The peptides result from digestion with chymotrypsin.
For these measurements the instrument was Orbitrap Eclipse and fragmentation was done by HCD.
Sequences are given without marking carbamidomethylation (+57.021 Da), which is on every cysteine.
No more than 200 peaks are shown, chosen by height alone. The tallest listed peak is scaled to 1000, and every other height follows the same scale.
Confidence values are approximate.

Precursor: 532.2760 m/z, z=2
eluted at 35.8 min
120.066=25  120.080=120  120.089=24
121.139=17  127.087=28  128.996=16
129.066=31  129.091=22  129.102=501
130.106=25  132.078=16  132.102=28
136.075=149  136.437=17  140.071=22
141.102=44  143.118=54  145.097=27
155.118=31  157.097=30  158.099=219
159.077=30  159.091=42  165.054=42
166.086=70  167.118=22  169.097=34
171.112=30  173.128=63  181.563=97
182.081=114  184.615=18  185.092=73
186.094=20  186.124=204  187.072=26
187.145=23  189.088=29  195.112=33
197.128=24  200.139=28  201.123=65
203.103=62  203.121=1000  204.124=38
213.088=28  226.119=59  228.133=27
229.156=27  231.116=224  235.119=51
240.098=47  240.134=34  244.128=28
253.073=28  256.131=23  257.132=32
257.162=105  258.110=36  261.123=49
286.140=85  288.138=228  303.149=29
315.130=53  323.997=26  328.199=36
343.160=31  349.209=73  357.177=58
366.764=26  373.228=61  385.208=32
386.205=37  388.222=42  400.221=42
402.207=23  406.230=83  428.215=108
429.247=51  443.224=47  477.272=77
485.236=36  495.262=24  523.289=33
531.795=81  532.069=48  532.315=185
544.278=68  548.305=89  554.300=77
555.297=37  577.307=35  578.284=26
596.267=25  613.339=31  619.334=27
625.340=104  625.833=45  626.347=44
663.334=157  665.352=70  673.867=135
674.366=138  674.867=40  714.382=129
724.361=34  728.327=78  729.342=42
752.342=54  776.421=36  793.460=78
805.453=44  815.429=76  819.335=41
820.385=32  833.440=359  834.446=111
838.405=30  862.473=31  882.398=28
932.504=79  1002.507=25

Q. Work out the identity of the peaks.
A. y1 120.066, y2-H2O 203.103, a2 203.121, a2 M+1 204.124, b2 231.116, internal AGK 257.162, internal DAA 258.110, internal GLD 286.140, b3 288.138, internal DAAG 315.130, internal AAGK 328.199, y3 349.209, internal GLDA 357.177, internal VGLD 385.208, y4-H2O 388.222, y4 406.230, y5 477.272, y6 548.305, y7 663.334, y8 776.421, y9-H2O 815.429, y9 833.440, y9 M+1 834.446, y10 932.504

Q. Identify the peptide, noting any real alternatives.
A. MVGLDAAGKTT (99%)

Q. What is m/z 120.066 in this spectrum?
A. Peak at m/z 120.066, assigned y1: the last residue (T), charge 1+.

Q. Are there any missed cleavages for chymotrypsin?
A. Missed cleavages: 1; C-terminal to L4.

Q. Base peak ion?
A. mz=203.121; ion=a2; description=the first 2 residues (MV), charge 1+, minus CO